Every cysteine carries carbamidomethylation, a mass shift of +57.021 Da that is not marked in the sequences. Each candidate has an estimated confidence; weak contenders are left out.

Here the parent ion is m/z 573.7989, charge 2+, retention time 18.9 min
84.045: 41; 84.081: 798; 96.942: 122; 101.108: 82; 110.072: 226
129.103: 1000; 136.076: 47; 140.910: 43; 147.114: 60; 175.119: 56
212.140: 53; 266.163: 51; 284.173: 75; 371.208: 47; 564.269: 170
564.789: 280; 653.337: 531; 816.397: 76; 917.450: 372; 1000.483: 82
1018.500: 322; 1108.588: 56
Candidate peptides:
* KTTYPNASHK (0.99)
Formula: C50H79N15O16
Error: +0.3 ppm
Bonds covered: 7 of 9
Protein match: Protein smoothened (smo, P91682)
Neutral mass: 1145.583 Da
Peak assignments:
Imm-K-NH3 84.081
a1 101.108
Imm-H 110.072
y1-H2O 129.103
Imm-Y 136.076
y1 147.114
b2-H2O 212.140
y2-H2O 266.163
y2 284.173
y3 371.208
parent-H2O 2+ 564.789
y6 653.337
y7 816.397
y8 917.450
b9 1000.483
y9 1018.500

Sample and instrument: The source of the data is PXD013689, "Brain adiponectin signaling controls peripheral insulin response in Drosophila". The origin of the sample is Drosophila melanogaster. Sample conditions: material: whole larvae lysate; extract: anti-Myc immunoprecipitation. Protein digestion was performed with trypsin. The mass spectrometer was Q Exactive.